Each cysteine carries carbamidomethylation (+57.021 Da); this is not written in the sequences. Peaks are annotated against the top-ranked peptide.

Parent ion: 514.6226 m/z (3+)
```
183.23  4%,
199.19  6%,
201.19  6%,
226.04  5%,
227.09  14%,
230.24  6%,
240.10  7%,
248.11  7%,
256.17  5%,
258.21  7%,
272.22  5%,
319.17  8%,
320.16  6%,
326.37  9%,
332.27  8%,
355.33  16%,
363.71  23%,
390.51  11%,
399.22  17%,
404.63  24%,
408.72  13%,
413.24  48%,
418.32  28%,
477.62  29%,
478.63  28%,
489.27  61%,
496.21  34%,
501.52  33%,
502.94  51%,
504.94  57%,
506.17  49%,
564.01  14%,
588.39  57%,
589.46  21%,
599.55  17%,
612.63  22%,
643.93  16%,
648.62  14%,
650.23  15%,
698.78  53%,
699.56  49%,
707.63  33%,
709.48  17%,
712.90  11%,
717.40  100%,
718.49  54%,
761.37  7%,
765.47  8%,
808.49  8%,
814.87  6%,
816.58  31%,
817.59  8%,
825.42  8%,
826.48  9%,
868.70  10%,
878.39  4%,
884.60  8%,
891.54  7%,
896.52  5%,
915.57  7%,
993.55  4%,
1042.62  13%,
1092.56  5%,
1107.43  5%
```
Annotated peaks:
ion	m/z
y2-H2O+	230.24
b2-NH3+	240.10
y2+	248.11
y3+	319.17
b6++	363.71
y8++	408.72
b7++	413.24
y4+	418.32
b8++	477.62
y5+	489.27
y6+	588.39
y6+ 13C	589.46
b11++	612.63
b13++	698.78
y13++	707.63
y7+	717.40
y7+ 13C	718.49
b7-NH3+	808.49
y8+	816.58
y8+ 13C	817.59
b7+	825.42
y10+	1042.62
Peptide call: KQKDPEVEVAVATK (99%)
Mods: none | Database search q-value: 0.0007 | Precursor neutral mass: 1540.846 Da

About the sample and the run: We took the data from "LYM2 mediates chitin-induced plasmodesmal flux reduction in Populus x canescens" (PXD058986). The material is from Populus tremula x Populus alba. Conditions of this sample: strain: INRA 717-1B4; material: leaf; extract: chitin bead affinity pull-down, SDS-PAGE gel slice in-gel tryptic digest. The proteins had been digested by trypsin. Note that the instrument was LTQ Orbitrap Velos. Fragment m/z values are accurate only to about 0.5.